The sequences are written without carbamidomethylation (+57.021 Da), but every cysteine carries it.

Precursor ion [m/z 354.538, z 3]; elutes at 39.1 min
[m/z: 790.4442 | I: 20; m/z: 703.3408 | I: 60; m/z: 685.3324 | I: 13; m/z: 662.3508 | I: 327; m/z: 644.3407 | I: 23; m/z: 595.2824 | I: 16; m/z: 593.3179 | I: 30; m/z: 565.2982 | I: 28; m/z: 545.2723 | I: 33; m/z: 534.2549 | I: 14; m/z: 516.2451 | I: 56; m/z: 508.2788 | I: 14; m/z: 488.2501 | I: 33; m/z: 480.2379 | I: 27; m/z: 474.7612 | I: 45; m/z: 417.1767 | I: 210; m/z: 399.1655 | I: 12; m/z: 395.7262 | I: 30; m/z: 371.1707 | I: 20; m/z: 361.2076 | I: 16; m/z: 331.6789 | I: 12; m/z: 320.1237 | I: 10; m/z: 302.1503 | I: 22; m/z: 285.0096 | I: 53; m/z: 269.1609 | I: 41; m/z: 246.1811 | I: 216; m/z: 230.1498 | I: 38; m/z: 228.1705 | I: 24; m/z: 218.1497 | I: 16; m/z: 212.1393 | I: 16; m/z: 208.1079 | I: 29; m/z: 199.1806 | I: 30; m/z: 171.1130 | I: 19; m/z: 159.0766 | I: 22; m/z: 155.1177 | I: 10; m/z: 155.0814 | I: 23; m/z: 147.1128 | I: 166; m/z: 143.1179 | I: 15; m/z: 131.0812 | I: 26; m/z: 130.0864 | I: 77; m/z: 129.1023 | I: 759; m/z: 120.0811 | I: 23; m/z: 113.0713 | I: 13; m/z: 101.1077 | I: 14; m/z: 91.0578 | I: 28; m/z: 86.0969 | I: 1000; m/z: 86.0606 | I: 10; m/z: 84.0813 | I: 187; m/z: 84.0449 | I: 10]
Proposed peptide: IGTKPGFDVK
Estimated probability: 99%
Other possibilities: none found
Theoretical neutral mass: 1060.5917 Da
Explained intensity: 87%
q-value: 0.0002
Protein: Putative alkaline phosphatase (PBR_0795, D8E0H0)
Residues: 203-212
Species: Segatella baroniae
Assigned peaks: 86.0969 [imm. L/I], 129.1023 [y1-H2O], 662.3508 [y6], 246.1811 [y2], 417.1767 [int PGFD], 84.0813 [imm. K-NH3], 147.1128 [y1], 130.0864 [y1-NH3], 516.2451 [int PGFDV], 474.7612 [y9^2+], 230.1498 [int TK], 395.7262 [y7^2+], 565.2982 [y5], 131.0812 [int GT-CO], 228.1705 [y2-H2O], 120.0811 [imm. F], 644.3407 [y6-H2O], 155.0814 [int PG], 302.1503 [int PGF], 159.0766 [int GT], 790.4442 [y7], 171.1130 [b2], 361.2076 [y3], 212.1393 [int TK-H2O], 143.1179 [a2], 508.2788 [y4], 101.1077 [imm. K], 331.6789 [y6^2+], 320.1237 [int GFD]

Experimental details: Sampled organism(s): Segatella baroniae B14. Recorded for this sample: strain: B14; material: cells; medium: M2-B. Cleavage enzyme: trypsin. Run on Q Exactive HF, fragmented with HCD.